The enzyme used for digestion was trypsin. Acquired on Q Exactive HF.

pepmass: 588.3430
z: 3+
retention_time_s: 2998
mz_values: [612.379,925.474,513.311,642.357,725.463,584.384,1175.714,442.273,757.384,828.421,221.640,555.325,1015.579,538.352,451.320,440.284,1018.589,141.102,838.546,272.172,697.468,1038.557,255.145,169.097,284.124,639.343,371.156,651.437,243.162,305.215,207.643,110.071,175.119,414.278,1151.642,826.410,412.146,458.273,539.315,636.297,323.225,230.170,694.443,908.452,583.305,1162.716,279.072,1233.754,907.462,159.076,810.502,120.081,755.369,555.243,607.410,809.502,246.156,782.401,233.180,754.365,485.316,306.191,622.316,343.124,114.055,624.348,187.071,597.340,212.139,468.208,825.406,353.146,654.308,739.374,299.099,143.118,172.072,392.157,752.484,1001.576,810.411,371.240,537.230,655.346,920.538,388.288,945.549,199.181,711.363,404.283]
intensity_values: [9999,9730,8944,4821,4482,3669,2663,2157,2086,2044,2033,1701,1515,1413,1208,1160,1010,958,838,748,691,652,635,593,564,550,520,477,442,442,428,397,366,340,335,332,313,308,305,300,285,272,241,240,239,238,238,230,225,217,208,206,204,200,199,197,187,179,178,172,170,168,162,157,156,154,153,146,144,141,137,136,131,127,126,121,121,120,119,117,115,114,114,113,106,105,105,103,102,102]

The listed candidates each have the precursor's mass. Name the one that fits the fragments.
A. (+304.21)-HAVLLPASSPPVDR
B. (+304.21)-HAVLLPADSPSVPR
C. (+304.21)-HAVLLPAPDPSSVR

B. Matched b and y ions per candidate: 12 for A, 17 for B and 12 for C.

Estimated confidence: confident
Fragment matches: b3 (612.379), y9 (925.474), b2 (513.311), y6 (642.357), b4 (725.463), a3 (584.384), b1 (442.273), y7 (757.384), y8 (828.421), b1^2 (221.640), y5 (555.325), int PA-28 (141.102), b5 (838.546), y2 (272.172), a4 (697.468), y10 (1038.557), y2-17 (255.145), int PA (169.097), int PAD (284.124), int PADS (371.156), intact tag (305.215), immonium H (110.071), y1 (175.119), a1 (414.278), y11 (1151.642), y4 (458.273), y9-17 (908.452), y9-18 (907.462), int AD-28 (159.076), int PADSPS (555.243), a2 (485.316), y6-18 (624.348), int AD (187.071), int PADSP (468.208), y7-18 (739.374), y8-18 (810.411), y3 (371.240)